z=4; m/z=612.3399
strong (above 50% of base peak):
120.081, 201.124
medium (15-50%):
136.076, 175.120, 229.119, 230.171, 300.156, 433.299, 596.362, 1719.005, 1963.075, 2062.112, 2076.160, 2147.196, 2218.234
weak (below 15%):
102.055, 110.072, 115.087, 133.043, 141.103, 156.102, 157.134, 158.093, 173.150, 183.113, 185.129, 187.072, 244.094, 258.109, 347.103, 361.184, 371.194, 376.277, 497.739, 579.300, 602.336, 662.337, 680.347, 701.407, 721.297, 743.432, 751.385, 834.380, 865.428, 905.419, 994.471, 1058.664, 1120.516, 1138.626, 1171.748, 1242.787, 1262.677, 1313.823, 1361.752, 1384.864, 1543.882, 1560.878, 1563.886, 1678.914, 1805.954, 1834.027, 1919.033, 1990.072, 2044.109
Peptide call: DLAALEDK(+229.16)VK(+229.16)ALC(+57.02)AEADR (high)
Modified residues: a TMT 6/10/11-plex tag on K8, a TMT 6/10/11-plex tag on K10 and carbamidomethylation on C13
Elemental formula: C99[13C]8H182N26[15N]2O34S
Calculated monoisotopic mass: 2445.3303 Da
Source protein: Spectrin alpha chain, non-erythrocytic 1 (SPTAN1, Q13813)
Precursor neutral mass: 2445.330 Da
Annotated peaks: a2 (201.124), b2 (229.119), cleaved tag (230.171), y1 (175.120), y16 (2218.234), y15 (2147.196), y11 (1719.005), b3 (300.156), y14 (2076.160), y13 (1963.075), y12 (1834.027), y6 (721.297), y9 (1262.677), y3 (361.184), y8 (905.419), int(LA-CO) (157.134), b4 (371.194), imm E (102.055), imm C(cam) (133.043), y10 (1361.752), y7 (834.380), int(AD) (187.072), int(EDK(+229.16)) (602.336), y1-NH3 (158.093), int(LA) (185.129), int(EDK(+229.16)V) (701.407)

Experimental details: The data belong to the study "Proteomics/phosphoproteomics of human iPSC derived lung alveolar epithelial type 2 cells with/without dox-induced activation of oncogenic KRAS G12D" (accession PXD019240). The analysed material came from Homo sapiens. Protease for the digest: trypsin. Run on Q Exactive HF-X. Fragment peaks have been charge-reduced to 1+ wherever their charge could be determined.